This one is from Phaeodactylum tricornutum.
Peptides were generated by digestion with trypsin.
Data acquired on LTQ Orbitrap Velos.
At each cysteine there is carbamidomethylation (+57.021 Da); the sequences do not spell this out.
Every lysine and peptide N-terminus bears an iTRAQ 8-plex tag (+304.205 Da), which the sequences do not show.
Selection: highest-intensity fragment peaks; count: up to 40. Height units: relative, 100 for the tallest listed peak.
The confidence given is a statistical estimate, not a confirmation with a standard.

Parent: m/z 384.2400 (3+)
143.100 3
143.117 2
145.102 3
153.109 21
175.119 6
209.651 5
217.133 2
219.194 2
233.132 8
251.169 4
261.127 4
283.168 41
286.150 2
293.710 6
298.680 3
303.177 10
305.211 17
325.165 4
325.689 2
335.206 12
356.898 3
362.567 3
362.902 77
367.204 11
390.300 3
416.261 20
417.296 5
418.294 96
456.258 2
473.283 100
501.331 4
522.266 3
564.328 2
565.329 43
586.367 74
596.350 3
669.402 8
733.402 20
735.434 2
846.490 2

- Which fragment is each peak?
  175.119 y1
303.177 y2
416.261 y3
473.283 y4
586.367 y5
733.402 y6
367.204 y6++
418.294 b1
565.329 b2
735.434 b4
286.150 y2-NH3
456.258 y4-NH3
669.402 y6-CH4SO
335.206 y6-CH4SO++
501.331 b2-CH4SO
390.300 a1
362.902 parent-CH4SO+++
233.132 internal M(ox)I-CO
261.127 internal M(ox)I
305.211 tag ion

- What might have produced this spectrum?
  * LM(ox)IGLQR (0.90)

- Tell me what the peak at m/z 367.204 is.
  m/z 367.204: y6++, the last 6 residues (MIGLQR), charge 2+.

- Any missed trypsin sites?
  None present.

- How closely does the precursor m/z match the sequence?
  Theoretical m/z 384.2355; mass error +11.7 ppm.

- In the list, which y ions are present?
  y1, y2, y3, y4, y5 and y6.